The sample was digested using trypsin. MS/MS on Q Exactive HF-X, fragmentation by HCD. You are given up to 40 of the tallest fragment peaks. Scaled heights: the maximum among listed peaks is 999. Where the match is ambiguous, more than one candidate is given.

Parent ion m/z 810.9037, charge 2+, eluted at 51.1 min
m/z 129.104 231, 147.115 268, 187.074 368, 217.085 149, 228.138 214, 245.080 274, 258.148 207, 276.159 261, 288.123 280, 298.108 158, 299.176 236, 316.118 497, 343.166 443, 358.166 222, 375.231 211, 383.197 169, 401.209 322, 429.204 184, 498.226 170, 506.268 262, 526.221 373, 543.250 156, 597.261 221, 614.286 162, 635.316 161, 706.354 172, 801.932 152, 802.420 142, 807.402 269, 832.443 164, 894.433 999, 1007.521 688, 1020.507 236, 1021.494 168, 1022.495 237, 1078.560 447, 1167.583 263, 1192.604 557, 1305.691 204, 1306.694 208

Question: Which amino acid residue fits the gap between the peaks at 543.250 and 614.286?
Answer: Between the peaks lies a gap of 71.036, matching alanine (A), for which the residue mass is 71.037.

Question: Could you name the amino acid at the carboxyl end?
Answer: K = lysine.

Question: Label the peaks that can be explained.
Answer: 147.115 (y1+) | 276.159 (y2+) | 375.231 (y3+) | 506.268 (y4+) | 635.316 (y5+) | 706.354 (y6+) | 807.402 (y7+) | 894.433 (y8+) | 1007.521 (y9+) | 1078.560 (y10+) | 1192.604 (y11+) | 1305.691 (y12+) | 187.074 (b2+) | 316.118 (b3+) | 429.204 (b4+) | 543.250 (b5+) | 614.286 (b6+) | 129.104 (y1-H2O+) | 258.148 (y2-H2O+) | 298.108 (b3-H2O+) | 526.221 (b5-NH3+) | 597.261 (b6-NH3+) | 288.123 (a3+) | 401.209 (a4+) | 217.085 (internal-N[Deamidated]E-CO) | 228.138 (internal-LN) | 245.080 (internal-N[Deamidated]E) | 299.176 (internal-LNA) | 358.166 (internal-N[Deamidated]EL) | 1306.694 (y12+ isotope)

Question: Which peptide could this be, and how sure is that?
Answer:
* AN[Deamidated]ELNALSTAEMVEK, very strong, 98%

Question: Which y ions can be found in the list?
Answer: y1, y2, y3, y4, y5, y6, y7, y8, y9, y10, y11 and y12.

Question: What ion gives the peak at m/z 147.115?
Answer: mz=147.115; ion=y1+; description=the last residue (K), charge 1+

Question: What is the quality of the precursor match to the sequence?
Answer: Calc. m/z 810.8929, error +13.3 ppm.

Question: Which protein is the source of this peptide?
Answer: Large ribosomal subunit protein uL29 (rpmC, A0AAW9K7R5, Carnobacterium maltaromaticum), residues 3 to 17.